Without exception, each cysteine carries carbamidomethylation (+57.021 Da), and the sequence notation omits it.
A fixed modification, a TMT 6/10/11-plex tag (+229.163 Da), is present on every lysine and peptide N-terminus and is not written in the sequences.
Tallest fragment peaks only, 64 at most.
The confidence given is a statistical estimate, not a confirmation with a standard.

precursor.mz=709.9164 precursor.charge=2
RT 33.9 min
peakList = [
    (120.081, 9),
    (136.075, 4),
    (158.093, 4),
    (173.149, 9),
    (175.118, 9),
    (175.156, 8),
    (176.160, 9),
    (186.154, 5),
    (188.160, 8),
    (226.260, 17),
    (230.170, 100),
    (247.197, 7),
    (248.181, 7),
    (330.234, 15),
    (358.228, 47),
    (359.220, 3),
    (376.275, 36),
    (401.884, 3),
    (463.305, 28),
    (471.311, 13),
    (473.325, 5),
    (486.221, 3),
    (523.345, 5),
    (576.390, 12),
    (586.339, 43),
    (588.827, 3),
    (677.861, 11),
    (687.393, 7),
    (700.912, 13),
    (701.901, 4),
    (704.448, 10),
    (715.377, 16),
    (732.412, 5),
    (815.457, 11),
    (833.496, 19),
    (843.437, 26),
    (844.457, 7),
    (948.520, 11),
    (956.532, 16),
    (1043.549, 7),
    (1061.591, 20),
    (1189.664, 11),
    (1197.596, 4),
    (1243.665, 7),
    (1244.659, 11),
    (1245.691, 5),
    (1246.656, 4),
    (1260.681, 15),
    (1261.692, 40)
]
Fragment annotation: 376.275 y1 +K; 463.305 y2 +S; 576.390 y3 +L; 704.448 y4 +Q; 833.496 y5 +E; 948.520 y6 +D; 1061.591 y7 +L; 358.228 b1 +Q; 471.311 b2 +L; 586.339 b3 +D; 715.377 b4 +E; 843.437 b5 +Q; 956.532 b6 +L; 1043.549 b7 +S; 330.234 a1; 700.912 precursor-H2O^2; 486.221 int. LDEQ; 230.170 tag ion
Putative peptide: QLDEQLSK
Confidence: 0.99
Modified residues: only the fixed ones
Chemical formula: C56[13C]8H109N13[15N]2O20
Monoisotopic mass: 1417.8182 Da
Precursor error: +0.0 ppm
Explained intensity: 63%
Bond coverage: 7 of 7
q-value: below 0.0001
From protein: Golgin subfamily A member 3 (GOLGA3, Q08378)
Taxon: Homo sapiens
Precursor neutral mass: 1417.818 Da

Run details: The sample was sourced from Homo sapiens. Sample conditions: strain: SaOS-2; material: osteosarcoma cells; tmt mix: MST4 overexpression and empty vector control, three replicates each. The enzyme used for digestion was trypsin. The instrument in this experiment was Orbitrap Fusion; ions were fragmented by HCD.